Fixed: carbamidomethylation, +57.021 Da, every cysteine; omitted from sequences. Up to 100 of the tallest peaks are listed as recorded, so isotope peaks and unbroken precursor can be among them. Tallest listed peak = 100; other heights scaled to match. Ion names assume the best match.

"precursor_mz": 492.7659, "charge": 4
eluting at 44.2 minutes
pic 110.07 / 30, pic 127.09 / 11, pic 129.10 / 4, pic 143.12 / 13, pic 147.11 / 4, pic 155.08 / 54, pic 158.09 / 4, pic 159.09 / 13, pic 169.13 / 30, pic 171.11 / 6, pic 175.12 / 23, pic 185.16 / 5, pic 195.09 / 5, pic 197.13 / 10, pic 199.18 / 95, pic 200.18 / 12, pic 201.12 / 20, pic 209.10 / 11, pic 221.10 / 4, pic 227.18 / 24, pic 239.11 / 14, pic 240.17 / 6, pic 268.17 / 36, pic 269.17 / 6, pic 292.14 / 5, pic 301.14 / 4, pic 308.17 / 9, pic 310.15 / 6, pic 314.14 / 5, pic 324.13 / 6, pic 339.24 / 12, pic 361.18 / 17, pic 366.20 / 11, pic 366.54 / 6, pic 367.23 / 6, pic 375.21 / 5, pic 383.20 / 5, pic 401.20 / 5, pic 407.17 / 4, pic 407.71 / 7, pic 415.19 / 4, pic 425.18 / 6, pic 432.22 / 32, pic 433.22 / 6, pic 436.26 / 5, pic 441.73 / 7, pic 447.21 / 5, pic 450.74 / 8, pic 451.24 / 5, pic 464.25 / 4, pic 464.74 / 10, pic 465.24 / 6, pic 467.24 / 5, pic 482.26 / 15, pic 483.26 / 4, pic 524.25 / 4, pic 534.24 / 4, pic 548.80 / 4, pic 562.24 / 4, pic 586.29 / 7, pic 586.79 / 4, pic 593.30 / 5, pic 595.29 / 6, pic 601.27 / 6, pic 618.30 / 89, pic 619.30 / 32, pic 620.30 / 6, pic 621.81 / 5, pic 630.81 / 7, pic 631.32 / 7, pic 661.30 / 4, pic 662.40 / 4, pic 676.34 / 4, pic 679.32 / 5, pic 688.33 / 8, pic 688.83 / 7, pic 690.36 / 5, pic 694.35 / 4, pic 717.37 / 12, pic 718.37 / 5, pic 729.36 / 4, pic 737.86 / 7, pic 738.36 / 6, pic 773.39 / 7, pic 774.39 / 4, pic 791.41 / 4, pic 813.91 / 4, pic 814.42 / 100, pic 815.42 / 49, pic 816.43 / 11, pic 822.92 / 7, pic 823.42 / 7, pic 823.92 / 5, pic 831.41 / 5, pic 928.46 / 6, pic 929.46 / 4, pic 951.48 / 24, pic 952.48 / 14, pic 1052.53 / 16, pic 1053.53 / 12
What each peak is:
y1+ +R	175.12
y3+ +GE	361.18
y4+ +A	432.22
y5+ +W	618.30
y6+ +V	717.37
y7+ +P	814.42
y7++	407.71
y8+ +H	951.48
y9+ +T	1052.53
y10++ +H	595.29
y11++ +A	630.81
y12++ +D	688.33
y13++ +V	737.86
y15++ +GL	822.92
b2+ +IL	227.18
y1-NH3+	158.09
y4-NH3+	415.19
y5-NH3+	601.27
y5-NH3++	301.14
y8-H2O++	467.24
y10-H2O++	586.29
y11-H2O++	621.81
y12-H2O++	679.32
y15-H2O++	813.91
a2+	199.18
int(PG-CO)	127.09
int(GL-CO)	143.12
int(PG)	155.08
int(PV-CO)	169.13
int(GL)	171.11
int(PV)	197.13
int(AH)	209.10
int(HT-H2O)	221.10
int(HT)	239.11
int(LPG)	268.17
int(AHT-H2O)	292.14
int(AHT)	310.15
int(DAH)	324.13
int(PGLV)	367.23
int(DAHT)	425.18
int(AHTH)	447.21
int(PGLVD)	482.26
immonium H	110.07
immonium W	159.09
a2+ M+1	200.18
int(LPG) M+1	269.17
y4+ M+1	433.22
int(PGLVD) M+1	483.26
y10-H2O++ M+1	586.79
y5+ M+1	619.30
y5+ M+2	620.30
y11++ M+1	631.32
y12++ M+1	688.83
y6+ M+1	718.37
y13++ M+1	738.36
y7+ M+1	815.42
y7+ M+2	816.43
y15++ M+1	823.42
y15++ M+2	823.92
y8+ M+1	952.48
y9+ M+1	1053.53
Peptide matches:
  ILPGLVDAHTHPVWAGER | 0.99
Modified residues: none | Molecular formula: C90H138N26O24 | Calculated mass: 1967.0377 Da | Precursor mass error: -1.6 ppm | Matched intensity: 81% | Backbone bonds with an ion: 14 of 17 | Protein match: Probable imidazolonepropionase (AMDHD1, Q96NU7) | Position in protein: 79-96 | Species: Homo sapiens | Precursor neutral mass: 1967.034 Da | Order taken from the database: G4-L5, G16-E17

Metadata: Sample from Homo sapiens. Fragmentation technique: HCD.